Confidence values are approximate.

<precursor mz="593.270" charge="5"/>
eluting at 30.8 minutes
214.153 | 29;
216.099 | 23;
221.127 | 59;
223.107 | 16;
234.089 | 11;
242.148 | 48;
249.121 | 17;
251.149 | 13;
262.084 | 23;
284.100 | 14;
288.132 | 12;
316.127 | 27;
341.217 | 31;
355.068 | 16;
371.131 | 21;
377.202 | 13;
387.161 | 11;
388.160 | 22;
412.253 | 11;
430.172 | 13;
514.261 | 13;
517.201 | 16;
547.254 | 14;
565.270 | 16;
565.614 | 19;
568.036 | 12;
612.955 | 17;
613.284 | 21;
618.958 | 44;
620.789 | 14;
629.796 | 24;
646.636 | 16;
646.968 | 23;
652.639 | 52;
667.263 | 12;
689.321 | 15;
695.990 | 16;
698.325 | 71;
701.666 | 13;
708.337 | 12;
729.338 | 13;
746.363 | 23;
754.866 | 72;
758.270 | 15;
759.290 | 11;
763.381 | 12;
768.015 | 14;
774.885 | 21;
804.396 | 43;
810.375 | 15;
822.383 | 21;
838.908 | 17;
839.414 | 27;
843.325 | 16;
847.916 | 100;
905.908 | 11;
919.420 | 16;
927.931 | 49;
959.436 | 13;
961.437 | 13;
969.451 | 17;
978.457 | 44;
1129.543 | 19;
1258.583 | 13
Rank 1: SNWEAGNTFTC(cam)SVLHEGLHNH(cam)HTEK
Assignment confidence: moderate
Alternatives: SNWEAGNTFTC(cam)SVLHEGLHNHH(cam)TEK, very low
The doubt is over which residue is modified.
Fragment assignments (best match):
y3: 377.202
y4: 514.261
y5: 708.337
y6: 822.383
y7: 959.436
y9: 1129.543
y9 2+: 565.270
y10: 1258.583
y10 2+: 629.796
y11 2+: 698.325
y12 2+: 754.866
y13 2+: 804.396
y14 2+: 847.916
y14 3+: 565.614
y15 2+: 927.931
y15 3+: 618.958
y16 2+: 978.457
y16 3+: 652.639
y17 3+: 701.666
b3: 388.160
b4: 517.201
y4-NH3 2+: 249.121
y10-H2O 2+: 620.789
y11-H2O 2+: 689.321
y14-H2O 2+: 838.908
y15-NH3 2+: 919.420
y16-H2O 2+: 969.451
b3-NH3: 371.131
b8-NH3: 843.325
int(TC(cam)-CO): 234.089
int(LH): 251.149
int(TC(cam)): 262.084
int(WE-CO): 288.132
int(WE): 316.127
int(WEA): 387.161
int(NWE): 430.172
y14-H2O 2+ M+1: 839.414

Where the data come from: Protease for the digest: trypsin. Note that the data were acquired on Q Exactive with HCD fragmentation.